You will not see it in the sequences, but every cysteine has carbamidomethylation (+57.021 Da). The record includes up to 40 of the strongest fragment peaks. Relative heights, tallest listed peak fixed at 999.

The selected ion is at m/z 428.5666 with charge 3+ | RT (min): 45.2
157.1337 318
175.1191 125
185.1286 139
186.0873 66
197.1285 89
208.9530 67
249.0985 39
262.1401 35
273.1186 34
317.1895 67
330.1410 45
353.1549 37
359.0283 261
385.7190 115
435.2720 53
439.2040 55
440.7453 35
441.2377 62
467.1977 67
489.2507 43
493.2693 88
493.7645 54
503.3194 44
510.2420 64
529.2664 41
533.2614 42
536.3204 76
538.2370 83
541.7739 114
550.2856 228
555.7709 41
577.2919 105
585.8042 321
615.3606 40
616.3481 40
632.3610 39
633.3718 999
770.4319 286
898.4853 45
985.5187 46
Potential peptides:
#1 LANSQHPTFIR (99%)
Mods: none; Chemical formula: C57H90N18O16; Monoisotopic mass: 1282.6782 Da; Error: -0.2 ppm; Intensity explained: 78%; Organism: Aquifex aeolicus; Precursor neutral mass: 1282.678 Da
What each peak is:
a2	157.13
y1	175.12
b2	185.13
int AN	186.09
int ANS	273.12
y5^2	317.19
int NSQ	330.14
int SQH	353.15
y6^2	385.72
y3	435.27
y7-H2O^2	440.75
y7-NH3^2	441.24
int NSQH	467.20
y8^2	493.27
y4	536.32
y9-NH3^2	541.77
y9^2	550.29
y10-NH3^2	577.29
y10^2	585.80
y5-H2O	615.36
y5-NH3	616.35
y5	633.37
y6	770.43
y7	898.49
y8	985.52

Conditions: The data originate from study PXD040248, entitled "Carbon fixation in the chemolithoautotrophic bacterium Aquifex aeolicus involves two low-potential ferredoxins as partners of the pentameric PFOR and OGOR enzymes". The biological source of the sample is Aquifex aeolicus. Sample details: strain: VF5; material: cells; medium: SME mineral medium with H2/CO2 and thiosulfate; time: late exponential phase; extract: soluble fraction. Proteins were subjected to digestion with trypsin. Spectra were recorded on Q Exactive using HCD fragmentation.